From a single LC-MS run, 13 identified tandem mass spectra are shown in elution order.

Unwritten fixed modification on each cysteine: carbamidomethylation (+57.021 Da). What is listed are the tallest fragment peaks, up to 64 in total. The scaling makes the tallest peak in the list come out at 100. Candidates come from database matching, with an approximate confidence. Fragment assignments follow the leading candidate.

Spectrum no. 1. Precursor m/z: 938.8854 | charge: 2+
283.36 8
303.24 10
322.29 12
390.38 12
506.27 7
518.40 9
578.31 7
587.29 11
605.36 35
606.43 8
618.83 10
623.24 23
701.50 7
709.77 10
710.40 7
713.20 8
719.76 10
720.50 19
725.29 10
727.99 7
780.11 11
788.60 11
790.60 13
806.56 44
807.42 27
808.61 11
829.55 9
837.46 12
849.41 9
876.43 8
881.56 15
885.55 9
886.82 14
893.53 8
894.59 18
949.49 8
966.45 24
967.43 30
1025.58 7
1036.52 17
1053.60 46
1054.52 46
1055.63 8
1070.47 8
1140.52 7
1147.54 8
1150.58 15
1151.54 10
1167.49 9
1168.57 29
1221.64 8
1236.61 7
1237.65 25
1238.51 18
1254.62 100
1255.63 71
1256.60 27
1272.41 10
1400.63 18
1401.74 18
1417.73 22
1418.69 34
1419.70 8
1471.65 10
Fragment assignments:
ion	m/z
y11	1254.62
y11 isotope	1255.63
b10-17	1054.52
y9	1053.60
y7	806.56
y5	605.36
y11-17	1237.65
y8	966.45
b6	623.24
y12	1417.73
y11-17 isotope	1238.51
y12-17 isotope	1401.74
y12-17	1400.63
b9-17	894.59
y9-17	1036.52
y10-17	1150.58
y3	390.38
y14(2+) or y7-18	788.60
y5-18	587.29
y10-17 isotope	1151.54
b12	1272.41
y2	303.24
y13-17	1471.65
y4	518.40
y10	1167.49
b9-18	893.53
y8-17	949.49
y5 isotope	606.43
b10-17 isotope	1055.63
y11-18	1236.61
y6-18	701.50
b11-18	1140.52
b7	710.40
Leading candidate: VSDSAYSNSCSNSQSQR, probability 99%
Mods: only the fixed ones | Residues whose order the peaks leave open: V1-A5, S11-N12, Q16-R17

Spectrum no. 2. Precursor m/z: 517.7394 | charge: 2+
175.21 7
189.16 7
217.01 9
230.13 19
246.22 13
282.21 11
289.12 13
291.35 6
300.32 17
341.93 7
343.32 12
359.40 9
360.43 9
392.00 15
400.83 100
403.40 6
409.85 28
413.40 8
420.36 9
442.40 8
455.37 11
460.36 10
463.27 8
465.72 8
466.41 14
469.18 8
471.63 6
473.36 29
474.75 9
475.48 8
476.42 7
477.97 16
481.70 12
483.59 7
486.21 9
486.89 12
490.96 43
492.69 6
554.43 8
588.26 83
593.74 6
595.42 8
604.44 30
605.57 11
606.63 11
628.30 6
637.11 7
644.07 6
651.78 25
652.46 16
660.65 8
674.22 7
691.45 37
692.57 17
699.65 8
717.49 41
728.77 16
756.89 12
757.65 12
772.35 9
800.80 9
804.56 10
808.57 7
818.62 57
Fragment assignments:
ion	m/z
y7-18(2+)	400.83
y5	588.26
y7	818.62
y6	717.49
y4	473.36
y7(2+)	409.85
b3-18	300.32
y2	246.22
y8(2+)	460.36
b7-17	772.35
y3	359.40
b2	217.01
y1	175.21
a2	189.16
Leading candidate: DTTEDNLAR, probability 99%
Mods: none | Residues whose order the peaks leave open: none

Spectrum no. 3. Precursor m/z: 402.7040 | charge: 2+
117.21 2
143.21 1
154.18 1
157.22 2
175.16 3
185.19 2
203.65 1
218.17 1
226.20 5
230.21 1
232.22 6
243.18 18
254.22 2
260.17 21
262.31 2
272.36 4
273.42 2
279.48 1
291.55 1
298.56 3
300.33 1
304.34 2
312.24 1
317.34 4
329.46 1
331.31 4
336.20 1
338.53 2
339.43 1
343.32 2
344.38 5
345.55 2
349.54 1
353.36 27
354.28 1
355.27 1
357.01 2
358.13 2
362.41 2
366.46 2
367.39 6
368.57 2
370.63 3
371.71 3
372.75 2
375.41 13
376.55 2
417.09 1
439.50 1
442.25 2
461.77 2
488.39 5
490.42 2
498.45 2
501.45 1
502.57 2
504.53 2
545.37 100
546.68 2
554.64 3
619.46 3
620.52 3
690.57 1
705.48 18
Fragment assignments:
ion	m/z
y5	545.37
y6(2+)	353.36
b2	260.17
y6	705.48
b2-17	243.18
y3	375.41
a2	232.22
y4	488.39
b3	317.34
y1	175.16
y2	304.34
y3 isotope	376.55
Leading candidate: VCGLAER, probability 99%
Mods: only the fixed ones | Residues whose order the peaks leave open: none

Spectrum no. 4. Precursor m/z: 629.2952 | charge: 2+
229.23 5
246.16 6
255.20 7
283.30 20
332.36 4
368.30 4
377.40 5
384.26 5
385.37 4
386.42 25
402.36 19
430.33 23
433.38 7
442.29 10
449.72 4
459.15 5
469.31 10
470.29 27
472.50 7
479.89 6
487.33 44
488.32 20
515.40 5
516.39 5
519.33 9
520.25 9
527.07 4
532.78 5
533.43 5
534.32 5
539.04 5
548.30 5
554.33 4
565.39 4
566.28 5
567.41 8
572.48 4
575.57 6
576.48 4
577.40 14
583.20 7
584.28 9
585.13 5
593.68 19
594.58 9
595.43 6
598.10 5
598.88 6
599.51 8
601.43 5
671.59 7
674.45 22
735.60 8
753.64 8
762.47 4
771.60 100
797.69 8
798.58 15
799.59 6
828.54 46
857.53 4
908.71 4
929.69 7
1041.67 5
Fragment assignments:
ion	m/z
y8	771.60
y9	828.54
b5	487.33
b5-17	470.29
y8(2+)	386.42
b4	430.33
y7	674.45
b5 isotope	488.32
b3	283.30
a4	402.36
y6	577.40
b5-18	469.31
y5	520.25
b6	584.28
b6-17	567.41
y8-18	753.64
a3	255.20
y4	433.38
b6-18	566.28
b6 isotope	585.13
y3	332.36
Leading candidate: (-17.03)-QGNFGPPGSTGQK, probability 99%
Mods: cyclisation to pyroglutamate on the N-terminus | Residues whose order the peaks leave open: Q1-N3, G11-K13

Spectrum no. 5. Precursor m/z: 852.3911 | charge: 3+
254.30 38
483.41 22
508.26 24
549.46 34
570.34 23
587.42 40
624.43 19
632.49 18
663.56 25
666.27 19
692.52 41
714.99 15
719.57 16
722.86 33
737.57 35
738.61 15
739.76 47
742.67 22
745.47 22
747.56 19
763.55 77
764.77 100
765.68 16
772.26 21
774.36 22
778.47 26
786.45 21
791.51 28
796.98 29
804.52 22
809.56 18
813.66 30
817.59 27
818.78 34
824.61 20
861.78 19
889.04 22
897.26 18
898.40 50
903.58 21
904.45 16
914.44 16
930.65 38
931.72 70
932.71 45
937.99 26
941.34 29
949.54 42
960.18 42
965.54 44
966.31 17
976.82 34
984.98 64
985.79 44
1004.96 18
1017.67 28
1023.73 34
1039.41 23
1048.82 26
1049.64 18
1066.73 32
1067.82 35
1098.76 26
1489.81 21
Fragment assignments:
ion	m/z
y6	764.77
y19(2+)	984.98
y8	965.54
y18(2+)	949.54
b6	587.42
b10	930.65
y4	549.46
y9	1066.73
y15(2+)	813.66
b11	1017.67
y5	663.56
b6-17	570.34
y15-18(2+)	804.52
b8 or b16(2+)	745.47
y8(2+)	483.41
b16	1489.81
y6-17	747.56
y6 isotope	765.68
Leading candidate: SSANNLASGQSSASNLTNSTNSTWR, probability 90%
Mods: none | Residues whose order the peaks leave open: S1-L6, S8-Q10, S12-L16, N18-S19, S22-R25

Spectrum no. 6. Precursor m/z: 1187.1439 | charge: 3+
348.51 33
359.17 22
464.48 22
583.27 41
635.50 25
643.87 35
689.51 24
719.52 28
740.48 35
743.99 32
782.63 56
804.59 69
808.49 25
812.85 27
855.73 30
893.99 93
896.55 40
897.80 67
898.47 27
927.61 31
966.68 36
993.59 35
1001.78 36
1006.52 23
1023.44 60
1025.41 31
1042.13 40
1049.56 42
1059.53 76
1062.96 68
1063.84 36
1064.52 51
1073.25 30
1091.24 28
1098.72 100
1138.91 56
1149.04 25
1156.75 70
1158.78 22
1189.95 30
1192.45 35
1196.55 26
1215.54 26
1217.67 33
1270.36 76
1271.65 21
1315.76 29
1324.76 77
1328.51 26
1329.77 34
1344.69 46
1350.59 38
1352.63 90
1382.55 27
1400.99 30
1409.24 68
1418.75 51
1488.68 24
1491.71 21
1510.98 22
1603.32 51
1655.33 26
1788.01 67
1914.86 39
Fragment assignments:
ion	m/z
y20(2+)	893.99
b9	1023.44
y8	782.63
y10	896.55
y21	1914.86
y28(2+)	1350.59
y22(2+)	1001.78
y4	348.51
y17(2+)	743.99
y16-17	1382.55
y15	1328.51
y13-18	1196.55
y7	635.50
b6	689.51
b9-17	1006.52
y14	1271.65
b30(2+)	1491.71
Leading candidate: NPQSDFGNYGNSYNSQDQGSAGGGNFGGFGDDSGGK, probability 90%
Mods: none | Residues whose order the peaks leave open: N1-F6, G7-N8, G10-N14, D17-G19, S20-A21, G23-F26, S33-K36

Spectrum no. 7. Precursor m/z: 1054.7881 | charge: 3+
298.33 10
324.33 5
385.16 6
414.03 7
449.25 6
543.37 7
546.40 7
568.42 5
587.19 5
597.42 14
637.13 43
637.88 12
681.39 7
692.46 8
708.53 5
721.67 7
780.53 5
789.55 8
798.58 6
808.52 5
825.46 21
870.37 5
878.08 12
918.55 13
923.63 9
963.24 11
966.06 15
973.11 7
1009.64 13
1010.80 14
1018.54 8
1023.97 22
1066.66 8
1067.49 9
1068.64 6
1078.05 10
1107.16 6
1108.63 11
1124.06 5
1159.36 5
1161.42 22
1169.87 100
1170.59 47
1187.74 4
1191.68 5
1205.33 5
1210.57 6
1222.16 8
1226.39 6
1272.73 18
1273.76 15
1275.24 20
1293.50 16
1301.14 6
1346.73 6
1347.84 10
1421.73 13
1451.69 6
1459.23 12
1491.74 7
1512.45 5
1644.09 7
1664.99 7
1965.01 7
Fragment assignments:
ion	m/z
y22(2+)	1169.87
y12(2+)	637.13
b8	825.46
y12	1272.73
y12 isotope	1273.76
b6-18	597.42
y9	918.55
b10	1009.64
b11	1108.63
a3	298.33
y5	543.37
b28(2+)	1451.69
y23(2+)	1226.39
Leading candidate: EVPDSSPIPSVMGDYNSDPPCSSSNPANNK, probability 90%
Mods: only the fixed ones | Residues whose order the peaks leave open: E1-P7, P9-S10, M12-D18, P19-C21, S22-N25, P26-N28, N29-K30

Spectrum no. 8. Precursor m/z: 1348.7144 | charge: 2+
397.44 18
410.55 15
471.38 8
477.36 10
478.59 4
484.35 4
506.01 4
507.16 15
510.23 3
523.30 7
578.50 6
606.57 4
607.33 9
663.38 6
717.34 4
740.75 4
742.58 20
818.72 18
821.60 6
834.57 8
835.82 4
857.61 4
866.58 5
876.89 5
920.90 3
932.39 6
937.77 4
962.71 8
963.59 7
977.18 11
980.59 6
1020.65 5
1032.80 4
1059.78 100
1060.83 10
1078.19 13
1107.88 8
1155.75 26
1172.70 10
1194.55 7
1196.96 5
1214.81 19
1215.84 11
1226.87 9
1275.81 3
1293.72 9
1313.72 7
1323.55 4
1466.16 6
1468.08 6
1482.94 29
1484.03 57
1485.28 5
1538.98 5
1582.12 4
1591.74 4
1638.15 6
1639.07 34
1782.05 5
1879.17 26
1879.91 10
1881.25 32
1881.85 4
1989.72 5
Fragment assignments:
ion	m/z
y10	1059.78
y14	1482.94
y18	1879.17
b13	1214.81
b9	818.72
b6	507.16
b13 isotope	1215.84
y10 isotope	1060.83
b14-18	1293.72
y9	962.71
b17	1638.15
a7	578.50
b13-18	1196.96
y17	1782.05
y15	1582.12
b7	606.57
Leading candidate: APAAPVVPDPTVVPPTQPPPVSTNYGK, probability 90%
Mods: none | Residues whose order the peaks leave open: A1-V6, P8-D9, T11-V12, P14-Q17, P19-K27

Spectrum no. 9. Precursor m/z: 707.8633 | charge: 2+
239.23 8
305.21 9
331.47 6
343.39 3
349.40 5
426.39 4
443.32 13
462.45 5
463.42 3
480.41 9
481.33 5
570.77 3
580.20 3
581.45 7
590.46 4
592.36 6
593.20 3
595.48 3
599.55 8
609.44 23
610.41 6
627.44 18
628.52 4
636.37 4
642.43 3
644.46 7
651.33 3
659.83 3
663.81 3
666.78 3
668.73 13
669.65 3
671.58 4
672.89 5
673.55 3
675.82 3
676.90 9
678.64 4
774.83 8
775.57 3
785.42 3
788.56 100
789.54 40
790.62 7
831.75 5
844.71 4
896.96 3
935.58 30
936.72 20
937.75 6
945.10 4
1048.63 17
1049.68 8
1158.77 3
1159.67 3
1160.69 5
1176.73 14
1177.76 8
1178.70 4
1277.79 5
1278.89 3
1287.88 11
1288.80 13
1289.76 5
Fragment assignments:
ion	m/z
y8	788.56
y8 isotope	789.54
y9	935.58
b5-18	609.44
y9 isotope	936.72
b5	627.44
y10	1048.63
y11	1176.73
y5	443.32
b4	480.41
y10 isotope	1049.68
b2	239.23
y11 isotope	1177.76
b3-18	349.40
y12	1277.79
b4-18	462.45
y6	590.46
y5-17	426.39
b5 isotope	628.52
y11-18	1158.77
y12 isotope	1278.89
Leading candidate: HTQLFPTFGPGGR, probability 99%
Mods: none | Residues whose order the peaks leave open: P6-T7, G9-R13

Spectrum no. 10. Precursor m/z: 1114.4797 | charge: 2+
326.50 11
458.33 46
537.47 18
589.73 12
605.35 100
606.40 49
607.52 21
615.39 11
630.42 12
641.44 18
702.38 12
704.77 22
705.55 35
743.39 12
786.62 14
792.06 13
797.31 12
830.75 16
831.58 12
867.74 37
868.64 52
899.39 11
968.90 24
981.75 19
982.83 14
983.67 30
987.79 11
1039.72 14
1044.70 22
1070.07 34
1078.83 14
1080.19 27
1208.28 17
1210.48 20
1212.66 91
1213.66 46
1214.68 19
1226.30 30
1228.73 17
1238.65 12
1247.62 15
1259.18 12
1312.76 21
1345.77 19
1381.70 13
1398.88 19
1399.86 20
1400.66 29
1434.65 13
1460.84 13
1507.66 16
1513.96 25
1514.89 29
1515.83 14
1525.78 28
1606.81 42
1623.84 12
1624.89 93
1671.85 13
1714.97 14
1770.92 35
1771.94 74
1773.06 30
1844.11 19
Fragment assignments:
ion	m/z
y5	605.35
y10	1212.66
y5 isotope	606.40
y4	458.33
y10 isotope	1213.66
b15-17	1606.81
y7	867.74
b16	1770.92
y13 isotope	1514.89
y13	1513.96
y6	704.77
y12 isotope	1399.86
y12	1398.88
b12-18	1228.73
b14-17	1507.66
b8	830.75
y12-17	1381.70
b15	1623.84
b9-18	899.39
Leading candidate: AGEQESLDSVDDDYVFPDAR, probability 90%
Mods: none | Residues whose order the peaks leave open: A1-L7, S9-V10, P17-R20

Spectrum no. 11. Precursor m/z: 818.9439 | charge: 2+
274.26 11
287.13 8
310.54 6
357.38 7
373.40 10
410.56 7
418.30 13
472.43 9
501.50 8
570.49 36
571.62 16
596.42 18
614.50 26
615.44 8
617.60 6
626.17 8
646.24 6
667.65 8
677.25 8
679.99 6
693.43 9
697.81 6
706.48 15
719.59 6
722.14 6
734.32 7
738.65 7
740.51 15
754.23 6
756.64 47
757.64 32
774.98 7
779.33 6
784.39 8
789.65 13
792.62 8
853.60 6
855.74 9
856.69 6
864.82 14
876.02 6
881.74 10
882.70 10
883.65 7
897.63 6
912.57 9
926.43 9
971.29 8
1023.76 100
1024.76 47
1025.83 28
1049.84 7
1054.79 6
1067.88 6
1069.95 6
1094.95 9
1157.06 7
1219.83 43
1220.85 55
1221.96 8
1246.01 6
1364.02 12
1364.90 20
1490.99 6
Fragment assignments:
ion	m/z
y9	1023.76
y9 isotope	1024.76
y6	756.64
y11	1219.83
y5	570.49
b6	614.50
b6-18	596.42
y5 isotope	571.62
b4	418.30
y13	1364.02
b2	274.26
b9	881.74
y7	855.74
y8	926.43
b7-18	693.43
b6 isotope	615.44
b10-18	1049.84
y6-18	738.65
y7 isotope	856.69
a9	853.60
b14	1490.99
b10	1067.88
Leading candidate: ICGSPVPAVWPNVIK, probability 99%
Mods: only the fixed ones | Residues whose order the peaks leave open: I1-C2, G3-S4, P5-V6, P11-I14

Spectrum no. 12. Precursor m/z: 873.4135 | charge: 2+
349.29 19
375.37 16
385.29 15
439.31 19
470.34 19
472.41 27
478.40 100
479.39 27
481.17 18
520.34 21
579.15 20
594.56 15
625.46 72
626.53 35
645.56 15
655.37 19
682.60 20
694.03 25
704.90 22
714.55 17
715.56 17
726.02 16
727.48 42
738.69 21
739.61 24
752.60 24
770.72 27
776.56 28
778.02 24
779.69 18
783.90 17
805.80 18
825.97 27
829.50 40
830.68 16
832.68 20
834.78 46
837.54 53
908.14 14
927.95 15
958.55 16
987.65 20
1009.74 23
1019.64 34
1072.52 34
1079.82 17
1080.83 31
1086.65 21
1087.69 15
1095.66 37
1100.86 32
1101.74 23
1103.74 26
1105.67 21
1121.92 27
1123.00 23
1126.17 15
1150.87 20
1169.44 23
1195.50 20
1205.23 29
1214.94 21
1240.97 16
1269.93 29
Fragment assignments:
ion	m/z
y4	478.40
y5	625.46
y5 isotope	626.53
y4 isotope	479.39
y6	738.69
y10	1150.87
b5-17	579.15
b3	349.29
y9	1079.82
Leading candidate: M(+15.99)NSSCADILLFPAYK, probability 95%
Mods: oxidation on M1 | Residues whose order the peaks leave open: M1-S3, S4-C5, D7-L9, P12-K15

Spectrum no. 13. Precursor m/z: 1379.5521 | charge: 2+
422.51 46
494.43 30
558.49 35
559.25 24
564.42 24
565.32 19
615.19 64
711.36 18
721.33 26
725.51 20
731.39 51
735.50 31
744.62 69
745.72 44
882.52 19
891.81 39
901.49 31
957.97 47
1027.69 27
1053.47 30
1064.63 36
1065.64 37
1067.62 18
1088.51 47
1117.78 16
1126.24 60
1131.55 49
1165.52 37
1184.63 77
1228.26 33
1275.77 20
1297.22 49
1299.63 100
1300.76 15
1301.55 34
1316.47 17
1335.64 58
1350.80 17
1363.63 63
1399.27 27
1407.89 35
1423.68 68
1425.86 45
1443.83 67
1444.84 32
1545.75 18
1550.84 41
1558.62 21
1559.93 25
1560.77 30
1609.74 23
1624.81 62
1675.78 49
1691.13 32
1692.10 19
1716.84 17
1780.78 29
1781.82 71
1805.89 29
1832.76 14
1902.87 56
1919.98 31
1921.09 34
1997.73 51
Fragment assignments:
ion	m/z
y11	1299.63
y6	744.62
y13	1443.83
b16-18	1675.78
y7	891.81
y9	1065.64
y17 isotope	1921.09
y13 isotope	1444.84
b7-17	735.50
y17	1919.98
y4	494.43
b17	1780.78
b5-17 or y5-17	564.42
y14	1558.62
y11 isotope	1300.76
Leading candidate: YTDSNGNSDDMDGSSFSSFYSSFIK, probability 90%
Mods: none | Residues whose order the peaks leave open: Y1-S8, D9-M11, G13-S14, S15-F16, Y20-S21, S22-K25

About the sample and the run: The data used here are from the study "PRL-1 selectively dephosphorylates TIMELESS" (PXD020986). Taxonomy: Drosophila melanogaster. Experimental condition: strain: S2; material: cells, immunoprecipitated gel band. Protease used: trypsin. Fragmentation was carried out by CID, with LTQ Orbitrap Elite as the instrument. Fragment tolerance: 0.5 m/z.